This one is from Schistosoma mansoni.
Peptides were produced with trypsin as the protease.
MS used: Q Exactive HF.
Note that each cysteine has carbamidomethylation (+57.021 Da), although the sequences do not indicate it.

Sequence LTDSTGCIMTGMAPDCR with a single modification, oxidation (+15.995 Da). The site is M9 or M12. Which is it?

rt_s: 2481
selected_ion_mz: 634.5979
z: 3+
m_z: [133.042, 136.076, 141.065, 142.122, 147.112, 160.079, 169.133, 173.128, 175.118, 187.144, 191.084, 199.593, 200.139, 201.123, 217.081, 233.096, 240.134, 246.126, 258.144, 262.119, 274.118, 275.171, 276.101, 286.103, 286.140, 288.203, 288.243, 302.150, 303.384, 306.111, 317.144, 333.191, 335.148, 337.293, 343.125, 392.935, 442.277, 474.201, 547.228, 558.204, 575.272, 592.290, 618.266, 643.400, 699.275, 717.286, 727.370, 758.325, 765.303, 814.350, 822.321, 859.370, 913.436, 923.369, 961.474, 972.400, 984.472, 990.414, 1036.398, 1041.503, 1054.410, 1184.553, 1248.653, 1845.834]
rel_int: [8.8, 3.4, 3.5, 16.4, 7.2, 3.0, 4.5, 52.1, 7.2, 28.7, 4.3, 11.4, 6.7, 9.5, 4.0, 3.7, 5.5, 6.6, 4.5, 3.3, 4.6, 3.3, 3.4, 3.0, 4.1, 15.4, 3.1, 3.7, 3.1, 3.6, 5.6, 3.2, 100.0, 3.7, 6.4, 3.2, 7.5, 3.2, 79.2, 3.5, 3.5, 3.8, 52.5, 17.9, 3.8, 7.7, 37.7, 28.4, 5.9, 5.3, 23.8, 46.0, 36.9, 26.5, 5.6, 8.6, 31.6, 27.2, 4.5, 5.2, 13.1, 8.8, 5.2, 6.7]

The site of modification is M12; the peptide is LTDSTGCIMTGM[Oxidation]APDCR. Fits M12, not M9: y6+ at 765.303, y7+ at 822.321 and y8+ at 923.369.

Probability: 0.99
Annotation: 133.042 C(cam) immonium; 175.118 y1+; 187.144 a2+; 217.081 y3-NH3++; 233.096 int. MT; 274.118 y4++; 276.101 int. GM[Oxidation]A; 306.111 int. TGM[Oxidation]; 335.148 y2+; 547.228 y4+; 575.272 b6+; 618.266 y5+; 717.286 b7-H2O+; 758.325 y7-CH4SO+; 765.303 y6+; 822.321 y7+; 859.370 y8-CH4SO+; 923.369 y8+; 990.414 y9-CH4SO+; 1036.398 y9-H2O+; 1054.410 y9+